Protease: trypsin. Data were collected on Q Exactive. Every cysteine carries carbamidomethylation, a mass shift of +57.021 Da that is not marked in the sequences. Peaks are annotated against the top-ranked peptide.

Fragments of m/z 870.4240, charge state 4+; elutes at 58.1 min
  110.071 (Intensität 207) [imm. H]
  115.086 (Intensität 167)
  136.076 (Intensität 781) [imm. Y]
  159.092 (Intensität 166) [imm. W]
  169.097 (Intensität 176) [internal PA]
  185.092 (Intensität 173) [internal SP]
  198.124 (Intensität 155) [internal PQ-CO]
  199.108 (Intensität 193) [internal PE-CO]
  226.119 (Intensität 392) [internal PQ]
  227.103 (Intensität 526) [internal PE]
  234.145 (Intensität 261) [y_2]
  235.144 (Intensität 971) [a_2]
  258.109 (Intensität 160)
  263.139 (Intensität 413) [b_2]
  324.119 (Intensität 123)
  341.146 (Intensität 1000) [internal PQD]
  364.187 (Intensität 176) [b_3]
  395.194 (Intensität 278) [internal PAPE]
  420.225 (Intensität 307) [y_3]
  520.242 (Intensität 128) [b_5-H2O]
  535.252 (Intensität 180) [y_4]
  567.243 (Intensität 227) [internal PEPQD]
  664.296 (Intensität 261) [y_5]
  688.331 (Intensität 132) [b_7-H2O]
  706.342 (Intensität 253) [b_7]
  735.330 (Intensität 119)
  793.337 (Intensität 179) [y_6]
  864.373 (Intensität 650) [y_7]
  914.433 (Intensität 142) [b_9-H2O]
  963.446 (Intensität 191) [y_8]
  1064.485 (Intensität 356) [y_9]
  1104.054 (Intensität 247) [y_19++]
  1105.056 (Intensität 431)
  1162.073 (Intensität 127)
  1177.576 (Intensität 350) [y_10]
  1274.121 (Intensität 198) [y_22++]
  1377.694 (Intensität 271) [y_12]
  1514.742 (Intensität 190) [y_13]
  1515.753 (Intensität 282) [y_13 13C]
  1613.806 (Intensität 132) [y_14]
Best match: YVTSSPAPEPQDPSVYFVHSILTVAEEDWSK
Estimated confidence: 99%
Modified residues: none; Matched intensity: 90%; Backbone bonds with an ion: 17 of 30; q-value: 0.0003; Neutral mass: 3477.667 Da